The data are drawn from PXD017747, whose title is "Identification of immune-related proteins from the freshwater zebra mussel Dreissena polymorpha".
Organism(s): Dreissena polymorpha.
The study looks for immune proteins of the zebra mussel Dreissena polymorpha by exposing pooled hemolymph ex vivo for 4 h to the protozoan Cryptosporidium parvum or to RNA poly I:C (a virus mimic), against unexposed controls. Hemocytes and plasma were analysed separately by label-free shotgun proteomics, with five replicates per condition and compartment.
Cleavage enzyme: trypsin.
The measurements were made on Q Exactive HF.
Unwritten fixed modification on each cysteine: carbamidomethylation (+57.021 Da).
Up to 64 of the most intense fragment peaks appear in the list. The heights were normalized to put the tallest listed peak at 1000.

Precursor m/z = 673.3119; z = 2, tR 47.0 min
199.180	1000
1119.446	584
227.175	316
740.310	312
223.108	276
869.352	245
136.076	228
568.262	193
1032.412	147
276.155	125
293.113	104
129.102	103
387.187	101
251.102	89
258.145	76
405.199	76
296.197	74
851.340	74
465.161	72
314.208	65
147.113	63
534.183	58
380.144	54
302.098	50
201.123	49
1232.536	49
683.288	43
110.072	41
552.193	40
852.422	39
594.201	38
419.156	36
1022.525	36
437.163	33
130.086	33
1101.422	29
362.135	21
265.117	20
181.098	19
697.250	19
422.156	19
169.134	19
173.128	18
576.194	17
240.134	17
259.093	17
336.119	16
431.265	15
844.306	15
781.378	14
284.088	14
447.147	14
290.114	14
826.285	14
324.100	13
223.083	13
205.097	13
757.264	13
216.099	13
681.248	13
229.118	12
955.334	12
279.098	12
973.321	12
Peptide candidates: {"LLSYEGDYEEK": "99%"}
Elemental formula: C60H88N12O23
Theoretical neutral mass: 1344.6085 Da
Share of listed intensity explained: 88%
Bond coverage: 10 of 10
Protein match: Alpha-2-macroglobulin bait region domain-containing protein (DPMN_036569, A0A9D4MBR8)
Position in protein: 206-216
Organism: Dreissena polymorpha
Neutral mass: 1344.609 Da
Peaks accounted for: y1 147.113 | y2 276.155 | y3 405.199 | y4 568.262 | y5 683.288 | y6 740.310 | y7 869.352 | y8 1032.412 | y9 1119.446 | y10 1232.536 | b2 227.175 | b3 314.208 | y1-H2O 129.102 | y1-NH3 130.086 | y2-H2O 258.145 | y3-H2O 387.187 | y7-H2O 851.340 | b3-H2O 296.197 | a2 199.180 | internal-LS-CO 173.128 | internal-LS 201.123 | internal-SY-CO 223.108 | internal-SY 251.102 | internal-EE 259.093 | internal-YE-CO 265.117 | internal-DY 279.098 | internal-EGD-H2O 284.088 | internal-YE 293.113 | internal-EGD 302.098 | internal-GDY 336.119 | internal-SYE-H2O 362.135 | internal-SYE 380.144 | internal-YEE 422.156 | internal-YEGD 465.161 | immonium Y 136.076